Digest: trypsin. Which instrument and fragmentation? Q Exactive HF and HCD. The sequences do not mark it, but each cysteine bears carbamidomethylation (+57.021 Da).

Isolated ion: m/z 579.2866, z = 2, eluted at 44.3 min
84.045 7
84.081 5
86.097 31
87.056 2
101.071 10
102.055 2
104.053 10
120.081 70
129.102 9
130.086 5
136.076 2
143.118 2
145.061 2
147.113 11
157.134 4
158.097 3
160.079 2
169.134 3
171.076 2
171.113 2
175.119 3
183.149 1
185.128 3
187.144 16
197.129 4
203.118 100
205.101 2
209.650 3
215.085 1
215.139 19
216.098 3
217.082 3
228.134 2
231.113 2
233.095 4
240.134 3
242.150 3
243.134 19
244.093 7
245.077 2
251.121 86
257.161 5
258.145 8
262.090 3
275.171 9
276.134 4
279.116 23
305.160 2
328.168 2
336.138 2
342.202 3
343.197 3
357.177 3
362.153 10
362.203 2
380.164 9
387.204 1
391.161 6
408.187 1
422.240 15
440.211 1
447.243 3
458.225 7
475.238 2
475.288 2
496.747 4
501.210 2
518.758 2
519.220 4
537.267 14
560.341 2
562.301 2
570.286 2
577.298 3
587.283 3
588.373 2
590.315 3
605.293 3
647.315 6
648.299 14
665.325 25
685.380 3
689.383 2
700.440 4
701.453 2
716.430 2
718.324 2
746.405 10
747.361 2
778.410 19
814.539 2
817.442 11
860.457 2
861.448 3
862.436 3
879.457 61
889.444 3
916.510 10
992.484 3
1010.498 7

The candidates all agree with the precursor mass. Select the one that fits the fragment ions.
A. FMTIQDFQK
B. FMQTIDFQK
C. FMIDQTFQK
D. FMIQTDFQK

A

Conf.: 99%
Fragment assignments:
84.045: imm Q-NH3
84.081: imm K-NH3
86.097: imm L/I
101.071: imm Q
104.053: imm M
120.081: imm F
129.102: y1-H2O
130.086: y1-NH3
147.113: y1
187.144: TI-CO internal
197.129: TI-H2O internal
205.101: MT-CO internal
215.085: MT-H2O internal
215.139: TI internal
216.098: QD-CO internal
233.095: MT internal
242.150: IQ internal
244.093: QD internal
251.121: a2
257.161: y2-H2O
258.145: y2-NH3
275.171: y2
276.134: FQ internal
279.116: b2
343.197: TIQ internal
357.177: IQD internal
362.153: b3-H2O
380.164: b3
391.161: QDF internal
422.240: y3
458.225: TIQD internal
475.238: b4-H2O
496.747: y8-H2O++
519.220: QDFQ internal
537.267: y4
570.286: parent-H2O++
647.315: y5-H2O
648.299: y5-NH3
665.325: y5
718.324: b6-H2O
778.410: y6
861.448: y7-H2O
862.436: y7-NH3
879.457: y7
992.484: y8-H2O
1010.498: y8
Probably mixed in: LEVAGVDLSGAK (2+), giving b2 243.134, b3 342.202, y4 362.203, y5 475.288, y6 590.315, y7 689.383, y8 746.405, y9 817.442, y10 916.510